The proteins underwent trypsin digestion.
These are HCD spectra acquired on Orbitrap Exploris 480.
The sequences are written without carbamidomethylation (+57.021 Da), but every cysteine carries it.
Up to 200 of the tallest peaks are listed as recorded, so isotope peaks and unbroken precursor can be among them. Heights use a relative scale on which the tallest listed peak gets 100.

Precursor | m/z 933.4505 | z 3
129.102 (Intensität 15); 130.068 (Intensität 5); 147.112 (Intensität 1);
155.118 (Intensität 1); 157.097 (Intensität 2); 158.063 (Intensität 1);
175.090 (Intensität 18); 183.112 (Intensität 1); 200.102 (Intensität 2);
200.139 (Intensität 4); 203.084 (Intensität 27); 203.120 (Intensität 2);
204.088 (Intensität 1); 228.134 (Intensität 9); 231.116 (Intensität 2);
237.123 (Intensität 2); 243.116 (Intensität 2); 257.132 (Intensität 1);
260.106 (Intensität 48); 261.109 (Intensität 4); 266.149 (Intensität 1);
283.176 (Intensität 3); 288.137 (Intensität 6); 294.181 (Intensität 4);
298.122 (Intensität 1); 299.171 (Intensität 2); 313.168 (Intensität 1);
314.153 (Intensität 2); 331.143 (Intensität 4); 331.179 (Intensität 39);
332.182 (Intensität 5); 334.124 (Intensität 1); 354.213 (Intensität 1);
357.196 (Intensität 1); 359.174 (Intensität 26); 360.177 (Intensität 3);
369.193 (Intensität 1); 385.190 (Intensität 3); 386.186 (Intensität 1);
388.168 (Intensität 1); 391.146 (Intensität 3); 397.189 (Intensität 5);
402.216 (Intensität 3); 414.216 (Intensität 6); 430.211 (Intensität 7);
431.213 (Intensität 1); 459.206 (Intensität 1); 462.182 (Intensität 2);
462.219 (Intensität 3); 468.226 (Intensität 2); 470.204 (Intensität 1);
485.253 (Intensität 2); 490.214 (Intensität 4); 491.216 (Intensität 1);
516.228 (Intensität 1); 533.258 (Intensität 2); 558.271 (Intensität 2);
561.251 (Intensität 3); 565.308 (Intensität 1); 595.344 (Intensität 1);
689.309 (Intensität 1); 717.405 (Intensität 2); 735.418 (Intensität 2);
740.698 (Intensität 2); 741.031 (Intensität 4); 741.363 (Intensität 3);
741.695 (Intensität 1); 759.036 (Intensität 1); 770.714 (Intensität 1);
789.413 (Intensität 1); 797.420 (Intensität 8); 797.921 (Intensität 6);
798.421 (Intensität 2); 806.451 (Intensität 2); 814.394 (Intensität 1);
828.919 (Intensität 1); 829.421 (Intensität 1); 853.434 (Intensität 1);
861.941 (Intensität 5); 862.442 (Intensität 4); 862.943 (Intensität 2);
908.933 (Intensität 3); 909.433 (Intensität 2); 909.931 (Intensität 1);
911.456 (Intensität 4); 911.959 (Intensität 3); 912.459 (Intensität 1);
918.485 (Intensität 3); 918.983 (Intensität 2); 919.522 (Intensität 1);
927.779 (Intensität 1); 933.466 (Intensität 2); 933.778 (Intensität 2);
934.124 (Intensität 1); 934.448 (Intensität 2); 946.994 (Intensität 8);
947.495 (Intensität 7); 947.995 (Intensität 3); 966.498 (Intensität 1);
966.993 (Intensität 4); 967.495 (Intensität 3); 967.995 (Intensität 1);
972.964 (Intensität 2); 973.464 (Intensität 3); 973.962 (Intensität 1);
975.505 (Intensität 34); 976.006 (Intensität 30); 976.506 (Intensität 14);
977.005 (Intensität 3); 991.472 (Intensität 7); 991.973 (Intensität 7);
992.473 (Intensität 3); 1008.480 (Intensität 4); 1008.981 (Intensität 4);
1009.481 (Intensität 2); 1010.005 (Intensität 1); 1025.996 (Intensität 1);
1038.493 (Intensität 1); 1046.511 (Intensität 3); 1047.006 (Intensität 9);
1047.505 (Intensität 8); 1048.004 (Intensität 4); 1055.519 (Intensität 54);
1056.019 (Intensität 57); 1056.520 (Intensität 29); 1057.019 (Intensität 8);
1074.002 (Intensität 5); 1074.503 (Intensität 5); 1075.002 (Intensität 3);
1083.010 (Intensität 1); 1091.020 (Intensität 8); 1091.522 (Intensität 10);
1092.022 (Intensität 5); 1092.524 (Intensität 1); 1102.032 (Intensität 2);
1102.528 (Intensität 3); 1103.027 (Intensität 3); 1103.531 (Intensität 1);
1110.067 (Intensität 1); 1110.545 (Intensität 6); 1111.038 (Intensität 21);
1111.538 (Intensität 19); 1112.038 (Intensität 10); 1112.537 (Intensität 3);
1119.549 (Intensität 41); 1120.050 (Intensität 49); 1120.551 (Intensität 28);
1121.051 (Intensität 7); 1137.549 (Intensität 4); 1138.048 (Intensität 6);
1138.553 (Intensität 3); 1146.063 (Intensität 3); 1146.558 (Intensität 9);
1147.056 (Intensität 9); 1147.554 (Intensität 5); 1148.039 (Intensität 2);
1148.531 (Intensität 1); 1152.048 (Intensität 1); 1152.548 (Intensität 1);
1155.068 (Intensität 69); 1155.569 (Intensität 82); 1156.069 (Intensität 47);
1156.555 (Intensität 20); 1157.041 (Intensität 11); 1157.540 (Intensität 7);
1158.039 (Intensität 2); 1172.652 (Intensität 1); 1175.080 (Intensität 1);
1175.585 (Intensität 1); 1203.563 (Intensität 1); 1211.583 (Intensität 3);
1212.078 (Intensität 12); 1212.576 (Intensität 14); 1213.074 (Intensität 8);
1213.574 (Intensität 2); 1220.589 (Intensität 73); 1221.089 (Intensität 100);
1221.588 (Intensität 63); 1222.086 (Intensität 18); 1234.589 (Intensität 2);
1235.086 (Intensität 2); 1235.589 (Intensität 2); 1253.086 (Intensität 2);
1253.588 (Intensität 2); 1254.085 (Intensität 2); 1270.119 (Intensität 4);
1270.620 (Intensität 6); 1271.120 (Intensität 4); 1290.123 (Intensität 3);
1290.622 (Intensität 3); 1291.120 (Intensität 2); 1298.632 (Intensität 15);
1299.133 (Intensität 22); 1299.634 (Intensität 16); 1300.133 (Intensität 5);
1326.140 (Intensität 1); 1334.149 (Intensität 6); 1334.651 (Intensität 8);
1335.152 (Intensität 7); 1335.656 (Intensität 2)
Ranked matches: {"MAGVMAQCGGLECMLNRLAGIRDFK": 0.99}
Modifications: only the fixed ones
Error: -0.8 ppm
Matched intensity: 84%
Bonds covered: 19 of 24
Order taken from the database: M14-L15, N16-L18, G20-I21, R22-D23
Peak annotations:
y1-H2O	129.102
y1	147.112
internal-GV	157.097
a2	175.090
internal-AQ	200.102
internal-LN-CO	200.139
b2	203.084
internal-VM-CO	203.120
b2 isotope	204.088
internal-LN	228.134
internal-VM	231.116
b3	260.106
b3 isotope	261.109
internal-GVM	288.137
y2	294.181
internal-MAQ	331.143
a4	331.179
a4 isotope	332.182
b4	359.174
b4 isotope	360.177
internal-VMAQ	430.211
internal-VMAQ isotope	431.213
a5	462.219
b5	490.214
b5 isotope	491.216
a6	533.258
b6	561.251
y4	565.308
y10^2+	595.344
b7	689.309
y12^2+	717.405
y6	735.418
y13^2+	797.420
y13^2+ isotope	797.921
y13^2+ 2nd isotope	798.421
y7	806.451
y14-NH3^2+	853.434
y14^2+	861.941
y14^2+ isotope	862.442
y14^2+ 2nd isotope	862.943
y15^2+	918.485
y15^2+ isotope	918.983
parent-NH3^3+	927.779
y16^2+	946.994
y16^2+ isotope	947.495
y16^2+ 2nd isotope	947.995
y17-H2O^2+	966.498
y17-NH3^2+	966.993
y17-NH3^2+ isotope	967.495
y17-NH3^2+ 2nd isotope	967.995
y17^2+	975.505
y17^2+ isotope	976.006
y17^2+ 2nd isotope	976.506
y17^2+ 3rd isotope	977.005
y18-H2O^2+	1046.511
y18-NH3^2+	1047.006
y18-NH3^2+ isotope	1047.505
y18-NH3^2+ 2nd isotope	1048.004
y18^2+	1055.519
y18^2+ isotope	1056.019
y18^2+ 2nd isotope	1056.520
y18^2+ 3rd isotope	1057.019
y19-H2O^2+	1110.545
y19-NH3^2+	1111.038
y19-NH3^2+ isotope	1111.538
y19-NH3^2+ 2nd isotope	1112.038
y19-NH3^2+ 3rd isotope	1112.537
y19^2+	1119.549
y19^2+ isotope	1120.050
y19^2+ 2nd isotope	1120.551
y19^2+ 3rd isotope	1121.051
y20-H2O^2+	1146.063
y20-NH3^2+	1146.558
y20-NH3^2+ isotope	1147.056
y20-NH3^2+ 2nd isotope	1147.554
y20^2+	1155.068
y20^2+ isotope	1155.569
y20^2+ 2nd isotope	1156.069
y10-NH3	1172.652
y21-H2O^2+	1211.583
y21-NH3^2+	1212.078
y21-NH3^2+ isotope	1212.576
y21-NH3^2+ 2nd isotope	1213.074
y21-NH3^2+ 3rd isotope	1213.574
y21^2+	1220.589
y21^2+ isotope	1221.089
y21^2+ 2nd isotope	1221.588
y21^2+ 3rd isotope	1222.086
b23^2+	1253.086
b23^2+ isotope	1253.588
b23^2+ 2nd isotope	1254.085
y22^2+	1270.119
y22^2+ isotope	1270.620
y22^2+ 2nd isotope	1271.120
y23-NH3^2+	1290.123
y23-NH3^2+ isotope	1290.622
y23-NH3^2+ 2nd isotope	1291.120
y23^2+	1298.632
y23^2+ isotope	1299.133
y23^2+ 2nd isotope	1299.634
y23^2+ 3rd isotope	1300.133
y24^2+	1334.149
y24^2+ isotope	1334.651
y24^2+ 2nd isotope	1335.152
y24^2+ 3rd isotope	1335.656